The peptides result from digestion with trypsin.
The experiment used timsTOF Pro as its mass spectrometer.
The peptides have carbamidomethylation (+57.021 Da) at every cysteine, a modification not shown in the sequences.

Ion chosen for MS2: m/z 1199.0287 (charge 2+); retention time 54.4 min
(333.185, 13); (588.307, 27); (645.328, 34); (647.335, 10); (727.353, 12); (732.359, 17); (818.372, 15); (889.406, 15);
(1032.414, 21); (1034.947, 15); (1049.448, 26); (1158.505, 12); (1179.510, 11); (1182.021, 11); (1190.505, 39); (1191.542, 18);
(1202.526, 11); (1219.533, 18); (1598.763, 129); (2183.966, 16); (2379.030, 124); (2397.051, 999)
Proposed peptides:
#1 NTISECLACGLGGNM[+15.9949]ASGPGTSAR	0.90
PTMs: oxidation on M15
Formula: C93H157N31O37S3
Calculated mass: 2396.0519 Da
Precursor error: -3.8 ppm
Share of listed intensity explained: 80%
Residues whose order the peaks leave open: N1-I3, S4-L7, G10-L11, G12-A16, P19-T21, S22-R24
Peak annotations:
y3 333.19
y6 588.31
y7 645.33
y8 732.36
b7 818.37
b8 889.41
b9-NH3 1032.41
y21++ 1034.95
b9 1049.45
precursor-NH3++ 1190.51
a11 1191.54
b11-NH3 1202.53
b11 1219.53
precursor 2397.05